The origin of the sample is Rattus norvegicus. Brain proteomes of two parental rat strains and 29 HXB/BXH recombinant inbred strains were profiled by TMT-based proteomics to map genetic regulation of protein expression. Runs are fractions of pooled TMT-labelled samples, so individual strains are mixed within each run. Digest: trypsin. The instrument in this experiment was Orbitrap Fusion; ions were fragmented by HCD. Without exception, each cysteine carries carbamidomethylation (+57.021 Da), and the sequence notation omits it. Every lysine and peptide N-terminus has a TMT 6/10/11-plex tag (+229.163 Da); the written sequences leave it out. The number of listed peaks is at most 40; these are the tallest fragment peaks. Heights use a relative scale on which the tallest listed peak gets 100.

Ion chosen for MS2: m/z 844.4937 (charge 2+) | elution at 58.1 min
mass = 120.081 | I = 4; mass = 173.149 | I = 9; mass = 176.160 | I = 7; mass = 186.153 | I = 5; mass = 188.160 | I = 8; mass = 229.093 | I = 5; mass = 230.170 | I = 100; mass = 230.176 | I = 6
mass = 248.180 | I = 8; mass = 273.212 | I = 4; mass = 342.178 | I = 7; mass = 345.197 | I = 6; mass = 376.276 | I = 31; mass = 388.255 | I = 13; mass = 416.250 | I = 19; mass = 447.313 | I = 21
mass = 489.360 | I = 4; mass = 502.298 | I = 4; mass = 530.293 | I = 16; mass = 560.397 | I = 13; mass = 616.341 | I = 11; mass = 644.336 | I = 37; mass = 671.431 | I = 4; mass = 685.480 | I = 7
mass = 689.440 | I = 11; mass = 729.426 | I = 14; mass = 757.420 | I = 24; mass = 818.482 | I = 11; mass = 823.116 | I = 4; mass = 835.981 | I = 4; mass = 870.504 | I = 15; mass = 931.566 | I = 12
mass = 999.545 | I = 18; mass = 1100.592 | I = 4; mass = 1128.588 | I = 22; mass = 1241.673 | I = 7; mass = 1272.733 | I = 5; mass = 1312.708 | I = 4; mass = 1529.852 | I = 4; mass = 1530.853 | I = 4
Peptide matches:
* WNNLLEEIAK, 0.99
PTMs: only the fixed ones | Elemental formula: C72[13C]8H128N16[15N]2O21 | Calculated mass: 1686.9711 Da | Bonds covered: 9 of 9 | Order not shown by the fragments: none
Fragment ions:
376.28  y1
447.31  y2
560.40  y3
689.44  y4
818.48  y5
931.57  y6
1272.73  y9
416.25  b1
530.29  b2
644.34  b3
757.42  b4
870.50  b5
999.55  b6
1128.59  b7
1241.67  b8
1312.71  b9
671.43  y4-H2O
388.26  a1
502.30  a2
616.34  a3
729.43  a4
1100.59  a7
835.98  p-NH3++
229.09  NN internal
342.18  NNL internal
230.17  intact tag